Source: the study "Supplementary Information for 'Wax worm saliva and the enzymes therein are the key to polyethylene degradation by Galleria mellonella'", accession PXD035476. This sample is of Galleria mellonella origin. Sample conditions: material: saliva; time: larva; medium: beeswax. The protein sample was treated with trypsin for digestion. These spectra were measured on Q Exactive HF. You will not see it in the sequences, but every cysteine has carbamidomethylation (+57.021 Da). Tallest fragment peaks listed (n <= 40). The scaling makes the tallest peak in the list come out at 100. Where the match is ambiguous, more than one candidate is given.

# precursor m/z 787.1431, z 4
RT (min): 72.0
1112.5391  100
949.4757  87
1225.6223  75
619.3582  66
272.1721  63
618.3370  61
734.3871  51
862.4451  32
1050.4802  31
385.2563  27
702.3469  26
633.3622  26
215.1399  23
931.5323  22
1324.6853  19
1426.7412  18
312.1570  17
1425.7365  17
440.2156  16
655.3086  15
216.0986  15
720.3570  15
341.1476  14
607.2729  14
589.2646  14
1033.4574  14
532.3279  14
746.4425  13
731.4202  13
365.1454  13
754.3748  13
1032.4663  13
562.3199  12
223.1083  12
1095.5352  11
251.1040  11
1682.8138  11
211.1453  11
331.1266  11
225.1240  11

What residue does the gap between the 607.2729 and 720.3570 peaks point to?
Gap 113.0841: leucine or isoleucine (L/I), residue mass 113.0841.

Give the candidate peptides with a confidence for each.
ELSYNIDSAGVGGTVEQTVIYSQDSFLPR (99%)

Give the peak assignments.
211.1453 -> internal LP, 215.1399 -> a2, 216.0986 -> internal SQ, 223.1083 -> internal SY-CO, 225.1240 -> b2-H2O, 251.1040 -> internal SY, 272.1721 -> y2, 312.1570 -> b3-H2O, 331.1266 -> internal SQD, 365.1454 -> internal SYN, 385.2563 -> y3, 532.3279 -> y4, 589.2646 -> b5-H2O, 607.2729 -> b5, 619.3582 -> y5, 702.3469 -> b6-H2O, 720.3570 -> b6, 734.3871 -> y6, 862.4451 -> y7, 949.4757 -> y8, 1032.4663 -> b10-H2O, 1033.4574 -> b10-NH3, 1050.4802 -> b10, 1112.5391 -> y9, 1225.6223 -> y10, 1324.6853 -> y11, 1425.7365 -> y12, 1426.7412 -> y12 13C

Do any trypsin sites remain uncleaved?
No missed cleavages.